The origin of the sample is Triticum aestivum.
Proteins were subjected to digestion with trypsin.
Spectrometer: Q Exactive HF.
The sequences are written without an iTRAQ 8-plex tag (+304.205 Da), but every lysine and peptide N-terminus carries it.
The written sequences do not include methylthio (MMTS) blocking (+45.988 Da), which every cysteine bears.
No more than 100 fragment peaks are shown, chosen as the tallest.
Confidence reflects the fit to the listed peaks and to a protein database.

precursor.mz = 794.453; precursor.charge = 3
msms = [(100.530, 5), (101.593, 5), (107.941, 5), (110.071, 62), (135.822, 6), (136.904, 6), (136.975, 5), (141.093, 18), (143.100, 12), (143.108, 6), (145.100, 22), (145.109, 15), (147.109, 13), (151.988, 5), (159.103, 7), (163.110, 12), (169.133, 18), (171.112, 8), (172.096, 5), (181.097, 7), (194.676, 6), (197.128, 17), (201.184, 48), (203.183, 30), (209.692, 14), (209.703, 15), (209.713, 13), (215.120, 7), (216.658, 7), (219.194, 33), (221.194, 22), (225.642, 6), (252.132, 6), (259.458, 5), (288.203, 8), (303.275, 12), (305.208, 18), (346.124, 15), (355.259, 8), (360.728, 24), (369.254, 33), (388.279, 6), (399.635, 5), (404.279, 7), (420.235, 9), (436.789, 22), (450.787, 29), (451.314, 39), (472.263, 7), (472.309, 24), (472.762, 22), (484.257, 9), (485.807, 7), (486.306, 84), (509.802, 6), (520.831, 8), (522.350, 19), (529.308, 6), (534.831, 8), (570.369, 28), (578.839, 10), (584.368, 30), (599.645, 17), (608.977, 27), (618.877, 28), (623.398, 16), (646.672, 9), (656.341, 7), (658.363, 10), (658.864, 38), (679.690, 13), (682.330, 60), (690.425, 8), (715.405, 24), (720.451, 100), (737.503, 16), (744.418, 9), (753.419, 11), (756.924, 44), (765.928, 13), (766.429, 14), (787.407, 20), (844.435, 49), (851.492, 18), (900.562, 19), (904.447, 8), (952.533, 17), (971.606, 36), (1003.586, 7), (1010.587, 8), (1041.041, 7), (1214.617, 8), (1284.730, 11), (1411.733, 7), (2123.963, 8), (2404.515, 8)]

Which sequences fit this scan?
KYAPVCITMPTAK
Posterior probability: 0.99

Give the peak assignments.
m/z 305.208: tag ion
m/z 346.124: internal PVC
m/z 360.728: y4(2+)
m/z 369.254: b1(2+)
m/z 450.787: b2(2+)
m/z 451.314: y1
m/z 486.306: b3(2+)
m/z 522.350: y2
m/z 534.831: b4(2+)
m/z 584.368: b5(2+)
m/z 623.398: y3
m/z 658.864: b6(2+)
m/z 715.405: b7(2+)
m/z 720.451: y4
m/z 737.503: b1
m/z 756.924: b8-H2O(2+)
m/z 765.928: b8(2+)
m/z 766.429: b8(2+) M+1
m/z 851.492: y5
m/z 900.562: b2
m/z 952.533: y6
m/z 971.606: b3
m/z 1214.617: y8

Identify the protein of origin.
Photosystem II 5 kDa protein, chloroplastic (CFC21_031040, A0A9R1JHT0), residues 90 to 102 (not unique: other genes encoding it, 1).

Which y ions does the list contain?
y1, y2, y3, y4, y5, y6 and y8.

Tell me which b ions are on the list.
b1, b2, b3, b4, b5, b6, b7 and b8.

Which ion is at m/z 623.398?
The annotation at m/z 623.398 is y3, which stands for the last 3 residues (TAK), charge 1+.